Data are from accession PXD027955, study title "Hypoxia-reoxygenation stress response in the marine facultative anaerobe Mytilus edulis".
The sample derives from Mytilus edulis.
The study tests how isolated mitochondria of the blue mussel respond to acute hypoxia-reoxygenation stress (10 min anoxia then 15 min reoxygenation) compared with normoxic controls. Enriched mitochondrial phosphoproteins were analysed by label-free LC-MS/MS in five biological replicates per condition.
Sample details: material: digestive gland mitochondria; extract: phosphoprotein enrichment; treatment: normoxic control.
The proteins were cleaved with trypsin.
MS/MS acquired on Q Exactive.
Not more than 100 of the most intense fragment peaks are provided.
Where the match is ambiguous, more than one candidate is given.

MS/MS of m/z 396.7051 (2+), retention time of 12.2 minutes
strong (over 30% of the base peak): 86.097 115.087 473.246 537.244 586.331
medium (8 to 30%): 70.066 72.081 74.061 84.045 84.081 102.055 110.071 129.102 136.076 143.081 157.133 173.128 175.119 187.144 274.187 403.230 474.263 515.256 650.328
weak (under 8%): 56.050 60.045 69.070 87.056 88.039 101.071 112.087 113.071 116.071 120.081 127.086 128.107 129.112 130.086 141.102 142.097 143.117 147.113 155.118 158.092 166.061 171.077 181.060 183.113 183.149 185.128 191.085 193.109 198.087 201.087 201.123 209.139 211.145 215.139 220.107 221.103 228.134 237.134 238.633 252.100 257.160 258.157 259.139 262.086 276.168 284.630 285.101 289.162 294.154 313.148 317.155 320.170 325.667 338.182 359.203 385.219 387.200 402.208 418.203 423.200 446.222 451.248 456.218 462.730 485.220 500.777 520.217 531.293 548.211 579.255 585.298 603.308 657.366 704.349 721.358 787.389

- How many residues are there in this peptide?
  7 residues.

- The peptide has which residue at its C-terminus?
  Arginine, i.e. R.

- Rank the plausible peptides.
  AAINM(ox)TR
Confidence: 0.99

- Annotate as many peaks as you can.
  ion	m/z
imm. T	74.061
imm. L/I	86.097
imm. N	87.056
imm. R-NH3	112.087
a2	115.087
imm. R	129.112
b2	143.081
y1-NH3	158.092
y1	175.119
y2-H2O	258.157
y2-NH3	259.139
y2	276.168
y5-NH3++	317.155
y5++	325.667
y3-CH4SO	359.203
y3	423.200
y4-CH4SO	473.246
y4-NH3	520.217
y4	537.244
y5-CH4SO	586.331
y5	650.328
y6-CH4SO	657.366